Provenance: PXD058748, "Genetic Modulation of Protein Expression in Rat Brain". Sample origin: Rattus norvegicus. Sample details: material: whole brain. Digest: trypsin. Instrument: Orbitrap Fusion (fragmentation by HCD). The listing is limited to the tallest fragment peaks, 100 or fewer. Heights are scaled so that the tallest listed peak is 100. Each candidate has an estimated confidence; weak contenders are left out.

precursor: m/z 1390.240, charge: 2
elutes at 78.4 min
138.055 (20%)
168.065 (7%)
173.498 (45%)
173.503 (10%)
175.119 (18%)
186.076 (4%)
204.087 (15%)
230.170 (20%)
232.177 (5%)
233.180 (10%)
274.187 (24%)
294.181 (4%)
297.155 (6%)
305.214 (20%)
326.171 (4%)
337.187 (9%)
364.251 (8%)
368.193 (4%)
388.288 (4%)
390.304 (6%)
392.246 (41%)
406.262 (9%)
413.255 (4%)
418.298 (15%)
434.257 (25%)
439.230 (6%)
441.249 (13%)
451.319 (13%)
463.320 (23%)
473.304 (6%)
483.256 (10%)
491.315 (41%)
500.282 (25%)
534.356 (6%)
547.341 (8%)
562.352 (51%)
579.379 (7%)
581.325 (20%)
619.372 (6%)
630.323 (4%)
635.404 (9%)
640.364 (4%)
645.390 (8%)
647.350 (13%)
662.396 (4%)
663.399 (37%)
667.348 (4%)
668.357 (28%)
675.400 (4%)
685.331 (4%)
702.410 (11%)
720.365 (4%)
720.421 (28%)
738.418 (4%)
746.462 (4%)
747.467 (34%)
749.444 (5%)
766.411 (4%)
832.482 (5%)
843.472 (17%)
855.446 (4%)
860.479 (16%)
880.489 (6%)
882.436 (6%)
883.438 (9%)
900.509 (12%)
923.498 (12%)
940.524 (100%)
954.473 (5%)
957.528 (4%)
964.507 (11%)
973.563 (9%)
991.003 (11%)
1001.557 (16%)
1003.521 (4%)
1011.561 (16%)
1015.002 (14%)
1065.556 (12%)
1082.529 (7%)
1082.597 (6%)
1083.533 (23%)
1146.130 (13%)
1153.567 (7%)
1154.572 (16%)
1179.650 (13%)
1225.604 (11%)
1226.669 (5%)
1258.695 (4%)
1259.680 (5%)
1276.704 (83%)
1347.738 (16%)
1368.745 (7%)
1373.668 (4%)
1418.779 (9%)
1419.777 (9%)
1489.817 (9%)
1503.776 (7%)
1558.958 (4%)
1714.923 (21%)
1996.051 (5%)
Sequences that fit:
- (tmtpro)-SVATGPM(ox)TPQAAAPPAAPPVFPEVR (almost certain)
Chemical formula: C119[13C]7H200N30[15N]2O36S | Calculated mass: 2778.4699 Da | Explained intensity: 61% | Backbone bonds with an ion: 20 of 24 | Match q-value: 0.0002 | Taxon: Rattus norvegicus | Neutral mass: 2778.465 Da
Fragment assignments: 175.119 (y1), 274.187 (y2), 500.282 (y4), 647.350 (y5), 843.472 (y7), 940.524 (y8), 1011.561 (y9), 1082.597 (y10), 1179.650 (y11), 1276.704 (y12), 1347.738 (y13), 1418.779 (y14), 1489.817 (y15), 1714.923 (y17), 392.246 (b1), 491.315 (b2), 562.352 (b3), 663.399 (b4), 720.421 (b5), 964.507 (b7), 1065.556 (b8), 1503.776 (b13), 483.256 (y4-NH3), 630.323 (y5-NH3), 923.498 (y8-NH3), 1258.695 (y12-H2O), 1259.680 (y12-NH3), 1996.051 (y20-CH4SO), 473.304 (b2-H2O), 645.390 (b4-H2O), 702.410 (b5-H2O), 900.509 (b7-CH4SO), 1001.557 (b8-CH4SO), 1226.669 (b10-CH4SO), 1368.745 (b12-CH4SO), 364.251 (a1), 463.320 (a2), 534.356 (a3), 635.404 (a4), 294.181 (int. PPV), 297.155 (int. PQA), 326.171 (int. PEV), 337.187 (int. AAPP), 368.193 (int. PQAA), 439.230 (int. PQAAA), 441.249 (int. PPVF), 667.348 (int. PPVFPE), 305.214 (intact tag), 1419.777 (y14 isotope)